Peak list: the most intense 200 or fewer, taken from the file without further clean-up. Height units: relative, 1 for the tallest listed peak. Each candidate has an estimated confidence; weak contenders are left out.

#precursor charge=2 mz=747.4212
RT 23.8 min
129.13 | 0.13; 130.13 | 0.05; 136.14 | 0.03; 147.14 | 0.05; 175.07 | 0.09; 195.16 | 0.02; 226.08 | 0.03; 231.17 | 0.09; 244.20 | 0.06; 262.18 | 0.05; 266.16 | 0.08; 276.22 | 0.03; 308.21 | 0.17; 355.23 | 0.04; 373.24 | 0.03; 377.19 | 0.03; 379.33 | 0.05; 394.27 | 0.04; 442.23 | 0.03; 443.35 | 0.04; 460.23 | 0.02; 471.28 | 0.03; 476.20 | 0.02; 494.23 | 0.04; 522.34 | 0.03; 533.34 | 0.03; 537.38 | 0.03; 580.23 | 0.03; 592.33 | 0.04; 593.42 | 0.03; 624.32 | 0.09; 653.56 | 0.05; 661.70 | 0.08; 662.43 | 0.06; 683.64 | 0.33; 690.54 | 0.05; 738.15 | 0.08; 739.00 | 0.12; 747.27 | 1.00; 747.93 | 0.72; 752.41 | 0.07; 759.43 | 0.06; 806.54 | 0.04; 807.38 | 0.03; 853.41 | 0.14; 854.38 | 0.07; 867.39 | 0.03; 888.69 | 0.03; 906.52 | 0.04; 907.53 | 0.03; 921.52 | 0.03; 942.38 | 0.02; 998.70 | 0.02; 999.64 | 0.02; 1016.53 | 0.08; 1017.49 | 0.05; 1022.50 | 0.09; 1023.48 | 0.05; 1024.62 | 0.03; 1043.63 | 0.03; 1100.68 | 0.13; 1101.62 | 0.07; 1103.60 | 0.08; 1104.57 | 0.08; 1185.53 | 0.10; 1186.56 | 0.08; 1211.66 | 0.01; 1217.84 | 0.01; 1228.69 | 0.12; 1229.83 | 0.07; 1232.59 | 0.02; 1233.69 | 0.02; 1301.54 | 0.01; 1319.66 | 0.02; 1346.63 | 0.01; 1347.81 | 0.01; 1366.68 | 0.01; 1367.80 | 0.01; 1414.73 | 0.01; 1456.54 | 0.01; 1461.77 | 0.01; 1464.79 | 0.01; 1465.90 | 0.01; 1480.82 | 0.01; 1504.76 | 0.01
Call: KHQGHFLLGTLSR
Certainty: very high, 99%
Alternatives: n/a
Elemental formula: C67H108N22O17
Calculated monoisotopic mass: 1492.8263 Da
Precursor mass error: +1.0 ppm
Intensity explained: 23%
Organism: Homo sapiens
Observed mass: 1492.828 Da
Fragment ions:
* 175.07 = y1
* 244.20 = y2-18
* 262.18 = y2
* 266.16 = b2
* 377.19 = b3-17
* 394.27 = b3
* 476.20 = y4
* 522.34 = y9^2
* 533.34 = y5
* 683.64 = y12^2
* 759.43 = y7
* 906.52 = y8
* 907.53 = y8 isotope
* 1043.63 = y9
* 1100.68 = y10
* 1211.66 = y11-17
* 1228.69 = y11
* 1229.83 = y11 isotope
* 1232.59 = b11
* 1233.69 = b11 isotope
* 1301.54 = b12-18
* 1319.66 = b12
* 1347.81 = y12-18

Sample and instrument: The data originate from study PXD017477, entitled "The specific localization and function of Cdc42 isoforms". The sample analysed here came from Homo sapiens. The sample: strain: HEK; material: cell lysate; extract: GFP-Trap immunoprecipitation, on-bead trypsin/LysC digest; time: 2 days after transfection. Enzyme used for proteolysis: trypsin. How were the spectra acquired? On Orbitrap Fusion, using HCD. Fragment tolerance: 0.5 m/z.